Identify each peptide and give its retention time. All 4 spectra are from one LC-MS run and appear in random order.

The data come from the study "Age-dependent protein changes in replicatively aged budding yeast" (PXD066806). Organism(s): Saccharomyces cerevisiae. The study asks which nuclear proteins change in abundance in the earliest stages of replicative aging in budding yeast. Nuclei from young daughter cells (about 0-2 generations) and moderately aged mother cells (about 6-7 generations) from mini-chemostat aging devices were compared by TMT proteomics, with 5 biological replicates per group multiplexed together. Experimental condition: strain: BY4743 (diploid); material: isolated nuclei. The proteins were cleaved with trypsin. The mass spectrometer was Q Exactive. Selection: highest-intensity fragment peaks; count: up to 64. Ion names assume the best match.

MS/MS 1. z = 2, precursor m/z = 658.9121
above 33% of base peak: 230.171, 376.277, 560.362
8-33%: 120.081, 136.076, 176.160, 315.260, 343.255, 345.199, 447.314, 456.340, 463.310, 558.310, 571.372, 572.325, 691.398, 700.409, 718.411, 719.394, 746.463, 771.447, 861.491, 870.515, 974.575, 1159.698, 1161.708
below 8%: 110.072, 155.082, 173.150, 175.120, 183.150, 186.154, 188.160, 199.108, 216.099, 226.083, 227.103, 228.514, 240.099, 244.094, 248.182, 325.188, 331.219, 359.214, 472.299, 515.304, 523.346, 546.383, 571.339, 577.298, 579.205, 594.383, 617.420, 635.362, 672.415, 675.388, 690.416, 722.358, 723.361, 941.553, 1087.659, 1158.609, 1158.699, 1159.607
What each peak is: 376.277: y_1, 447.314: y_2, 546.383: y_3, 617.420: y_4, 746.463: y_5, 861.491: y_6, 974.575: y_7, 343.255: b_1, 456.340: b_2, 571.372: b_3, 700.409: b_4, 771.447: b_5, 870.515: b_6, 941.553: b_7, 315.260: a_1, 672.415: a_4, 230.171: intact tag
Sequence: [TMT6plex]-ILDEAVAK[TMT6plex]
Certainty: 99%
Retention time: 110.1 min

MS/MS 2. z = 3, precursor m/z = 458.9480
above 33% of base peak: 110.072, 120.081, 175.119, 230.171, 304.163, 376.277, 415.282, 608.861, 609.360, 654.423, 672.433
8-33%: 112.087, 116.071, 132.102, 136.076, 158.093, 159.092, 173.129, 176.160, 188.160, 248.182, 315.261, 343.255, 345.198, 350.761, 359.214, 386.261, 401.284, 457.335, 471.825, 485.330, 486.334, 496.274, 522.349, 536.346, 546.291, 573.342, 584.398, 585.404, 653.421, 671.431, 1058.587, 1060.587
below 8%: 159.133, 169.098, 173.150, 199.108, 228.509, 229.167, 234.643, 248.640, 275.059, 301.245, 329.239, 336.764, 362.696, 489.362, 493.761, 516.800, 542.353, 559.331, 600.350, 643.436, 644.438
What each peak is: 175.119: y_1, 304.163: y_2, 546.291: y_4, 516.800: y_6++, 343.255: b_1, 350.761: b_2++, 415.282: b_3++, 471.825: b_4++, 536.346: b_5++, 158.093: y_1-NH3, 315.261: a_1, 112.087: imm(R-NH3), 230.171: intact tag
Sequence: [TMT6plex]-LK[TMT6plex]EIEER
Certainty: 98%
Retention time: 117.1 min

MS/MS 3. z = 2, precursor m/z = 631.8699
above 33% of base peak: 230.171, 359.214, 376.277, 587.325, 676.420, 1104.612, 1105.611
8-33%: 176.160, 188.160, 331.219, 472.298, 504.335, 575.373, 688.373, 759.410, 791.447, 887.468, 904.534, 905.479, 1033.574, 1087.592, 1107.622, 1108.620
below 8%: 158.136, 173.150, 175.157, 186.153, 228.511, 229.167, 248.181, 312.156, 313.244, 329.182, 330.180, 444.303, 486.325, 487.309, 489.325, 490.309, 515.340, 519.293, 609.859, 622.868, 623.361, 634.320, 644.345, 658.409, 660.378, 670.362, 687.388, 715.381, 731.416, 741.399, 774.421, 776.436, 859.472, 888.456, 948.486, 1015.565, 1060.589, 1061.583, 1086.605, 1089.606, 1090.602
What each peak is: 376.277: y_1, 504.335: y_2, 575.373: y_3, 676.420: y_4, 791.447: y_5, 904.534: y_6, 359.214: b_1, 472.298: b_2, 587.325: b_3, 688.373: b_4, 759.410: b_5, 887.468: b_6, 486.325: y_2-H2O, 487.309: y_2-NH3, 658.409: y_4-H2O, 774.421: y_5-NH3, 670.362: b_4-H2O, 741.399: b_5-H2O, 331.219: a_1, 444.303: a_2, 660.378: a_4, 731.416: a_5, 859.472: a_6, 622.868: precursor-H2O++, 623.361: precursor-NH3++, 230.171: intact tag
Sequence: [TMT6plex]-ELDTAQK[TMT6plex]
Certainty: 99%
Retention time: 54.4 min

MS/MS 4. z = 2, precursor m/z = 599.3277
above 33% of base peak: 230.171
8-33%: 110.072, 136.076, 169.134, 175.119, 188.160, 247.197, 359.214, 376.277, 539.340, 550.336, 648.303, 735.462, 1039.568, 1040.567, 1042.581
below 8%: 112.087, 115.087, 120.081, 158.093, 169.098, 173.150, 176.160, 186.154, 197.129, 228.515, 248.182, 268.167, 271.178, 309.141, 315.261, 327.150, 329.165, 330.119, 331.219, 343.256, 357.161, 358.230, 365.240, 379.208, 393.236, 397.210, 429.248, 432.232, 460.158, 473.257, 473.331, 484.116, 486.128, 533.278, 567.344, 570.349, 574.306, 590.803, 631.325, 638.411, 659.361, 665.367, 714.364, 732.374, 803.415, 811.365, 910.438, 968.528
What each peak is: 175.119: y_1, 550.336: y_4, 665.367: y_5, 331.219: b_1, 533.278: b_3, 648.303: b_4, 811.365: b_5, 910.438: b_6, 158.093: y_1-NH3, 271.178: y_2-NH3, 590.803: precursor-NH3++, 112.087: imm(R-NH3), 136.076: imm(Y), 230.171: intact tag
Sequence: [TMT6plex]-TSDDYVLR
Certainty: 90%
Retention time: 60.5 min